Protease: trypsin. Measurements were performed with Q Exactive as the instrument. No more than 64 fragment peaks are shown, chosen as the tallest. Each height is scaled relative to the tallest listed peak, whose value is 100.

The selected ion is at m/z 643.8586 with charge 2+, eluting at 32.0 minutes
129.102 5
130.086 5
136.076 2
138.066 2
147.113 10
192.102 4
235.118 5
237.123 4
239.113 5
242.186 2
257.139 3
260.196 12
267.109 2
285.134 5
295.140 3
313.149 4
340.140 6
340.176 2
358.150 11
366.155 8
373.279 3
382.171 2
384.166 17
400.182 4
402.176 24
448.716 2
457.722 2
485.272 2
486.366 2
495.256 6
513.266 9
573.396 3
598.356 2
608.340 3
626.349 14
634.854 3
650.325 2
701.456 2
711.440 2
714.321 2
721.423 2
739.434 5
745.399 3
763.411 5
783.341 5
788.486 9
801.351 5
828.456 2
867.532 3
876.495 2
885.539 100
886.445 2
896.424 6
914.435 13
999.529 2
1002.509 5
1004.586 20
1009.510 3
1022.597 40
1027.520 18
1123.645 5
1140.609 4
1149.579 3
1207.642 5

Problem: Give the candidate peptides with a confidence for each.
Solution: YTHPSQSLIIK, probability 99%

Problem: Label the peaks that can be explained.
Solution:
129.10 y_1-18
130.09 y_1-17
136.08 immonium Y
147.11 y_1
235.12 HP internal
237.12 a_2
239.11 TH internal
242.19 y_2-18
260.20 y_2
295.14 PSQ-18 internal
313.15 PSQ internal
373.28 y_3
384.17 b_3-18
400.18 PSQS internal
402.18 b_3
448.72 b_8-18^2+
457.72 b_8^2+
486.37 y_4
513.27 PSQSL internal
573.40 y_5
626.35 PSQSLI internal
634.85 prec-18^2+
701.46 y_6
714.32 b_6
783.34 b_7-18
788.49 y_7
801.35 b_7
867.53 y_8-18
885.54 y_8
886.45 a_8
896.42 b_8-18
914.44 b_8
999.53 a_9
1004.59 y_9-18
1009.51 b_9-18
1022.60 y_9
1027.52 b_9
1123.65 y_10
1140.61 b_10

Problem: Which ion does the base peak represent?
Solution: mz=885.539; ion=y_8; description=the last 8 residues (PSQSLIIK), charge 1+

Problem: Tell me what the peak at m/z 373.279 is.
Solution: The ion y_3 gives the peak at m/z 373.279; it corresponds to the last 3 residues (IIK), charge 1+.

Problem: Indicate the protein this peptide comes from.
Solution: Extracellular matrix protein-binding protein emp (emp, Q99VJ2), residues 195 to 205.